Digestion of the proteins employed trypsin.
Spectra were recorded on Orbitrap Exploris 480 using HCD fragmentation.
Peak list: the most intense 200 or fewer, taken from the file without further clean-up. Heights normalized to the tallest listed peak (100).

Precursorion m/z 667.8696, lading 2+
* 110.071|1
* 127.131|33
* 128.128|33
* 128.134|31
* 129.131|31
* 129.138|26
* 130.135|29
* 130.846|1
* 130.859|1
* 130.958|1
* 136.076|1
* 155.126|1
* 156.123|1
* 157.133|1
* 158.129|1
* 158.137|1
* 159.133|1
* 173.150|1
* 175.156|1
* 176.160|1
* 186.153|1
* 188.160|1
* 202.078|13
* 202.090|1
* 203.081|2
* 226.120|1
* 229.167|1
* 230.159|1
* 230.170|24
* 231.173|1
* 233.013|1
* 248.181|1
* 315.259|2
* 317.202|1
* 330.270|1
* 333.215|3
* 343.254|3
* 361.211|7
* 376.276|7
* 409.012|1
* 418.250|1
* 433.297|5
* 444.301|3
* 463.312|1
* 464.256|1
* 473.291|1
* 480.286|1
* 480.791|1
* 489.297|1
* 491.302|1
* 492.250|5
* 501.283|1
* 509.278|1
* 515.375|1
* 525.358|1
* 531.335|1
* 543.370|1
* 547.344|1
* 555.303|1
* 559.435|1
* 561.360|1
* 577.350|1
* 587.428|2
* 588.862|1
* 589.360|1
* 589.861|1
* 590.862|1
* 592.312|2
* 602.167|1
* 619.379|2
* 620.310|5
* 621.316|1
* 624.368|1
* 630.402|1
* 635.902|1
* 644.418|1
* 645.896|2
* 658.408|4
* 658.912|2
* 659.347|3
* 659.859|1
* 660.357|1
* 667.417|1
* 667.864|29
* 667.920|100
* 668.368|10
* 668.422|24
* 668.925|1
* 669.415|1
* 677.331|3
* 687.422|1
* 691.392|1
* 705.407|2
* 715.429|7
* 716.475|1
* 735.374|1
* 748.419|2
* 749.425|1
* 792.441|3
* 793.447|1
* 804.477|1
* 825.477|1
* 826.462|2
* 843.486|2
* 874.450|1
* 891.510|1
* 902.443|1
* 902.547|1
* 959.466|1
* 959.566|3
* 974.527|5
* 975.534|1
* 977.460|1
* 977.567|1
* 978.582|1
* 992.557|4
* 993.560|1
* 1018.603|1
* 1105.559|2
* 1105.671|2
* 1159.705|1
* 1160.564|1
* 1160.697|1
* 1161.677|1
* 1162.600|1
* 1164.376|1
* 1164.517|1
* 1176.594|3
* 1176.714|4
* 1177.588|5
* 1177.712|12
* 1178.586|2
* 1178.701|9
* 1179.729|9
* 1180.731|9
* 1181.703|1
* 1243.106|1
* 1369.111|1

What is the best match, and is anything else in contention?
1. (+229.16)-MMQGPQGK(+229.16) | confident, 99%

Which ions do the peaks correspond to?
376.28 → y1
433.30 → y2
561.36 → y3
658.41 → y4
715.43 → y5
843.49 → y6
974.53 → y7
361.21 → b1
492.25 → b2
620.31 → b3
677.33 → b4
902.44 → b6
959.47 → b7
826.46 → y6-NH3
333.22 → a1
464.26 → a2
592.31 → a3
874.45 → a6
230.17 → cleaved tag
127.13 → tag reporter
128.13 → tag reporter
128.13 → tag reporter
129.13 → tag reporter
129.14 → tag reporter
130.14 → tag reporter
231.17 → cleaved tag isotope
621.32 → b3 isotope
975.53 → y7 isotope